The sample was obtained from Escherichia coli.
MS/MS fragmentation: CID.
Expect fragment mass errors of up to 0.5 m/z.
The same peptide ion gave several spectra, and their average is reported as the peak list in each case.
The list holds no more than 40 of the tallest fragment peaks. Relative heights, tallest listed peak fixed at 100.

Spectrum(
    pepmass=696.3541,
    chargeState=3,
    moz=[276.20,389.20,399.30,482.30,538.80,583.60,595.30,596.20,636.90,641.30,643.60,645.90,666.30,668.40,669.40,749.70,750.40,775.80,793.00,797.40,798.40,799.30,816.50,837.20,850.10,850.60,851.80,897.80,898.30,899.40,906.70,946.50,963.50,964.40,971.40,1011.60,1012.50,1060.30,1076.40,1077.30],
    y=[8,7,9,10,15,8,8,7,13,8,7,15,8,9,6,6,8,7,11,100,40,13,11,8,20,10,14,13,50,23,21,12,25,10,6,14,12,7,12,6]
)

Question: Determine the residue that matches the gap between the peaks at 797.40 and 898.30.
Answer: The match is threonine (T): gap 100.90, residue mass 101.05.

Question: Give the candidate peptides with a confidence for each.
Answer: C(+57.02)DLNSILFLLTPAESHEK
Match probability: 0.99
Other candidates: none

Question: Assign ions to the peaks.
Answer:
797.40 → y7
898.30 → y8
798.40 → y7 iso1
963.50 → b8
899.40 → y8 iso1
906.70 → y16++ or b16++
850.10 → y15++
645.90 → b11++
538.80 → b9++
1011.60 → y9
1076.40 → b9
946.50 → b8-NH3
816.50 → b7
793.00 → y14++
482.30 → y4-H2O or b8++
964.40 → b8 iso1
399.30 → y7++
595.30 → b10++
389.20 → b3
1077.30 → b9 iso1
971.40 → b17++
749.70 → y13++

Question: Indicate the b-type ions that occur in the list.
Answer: b3, b7, b8, b9, b10, b11 and b17.

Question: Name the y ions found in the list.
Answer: y7, y8, y9, y13, y14 and y15.

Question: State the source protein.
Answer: Constitutive ornithine decarboxylase (speC, P21169), residues 526 to 543.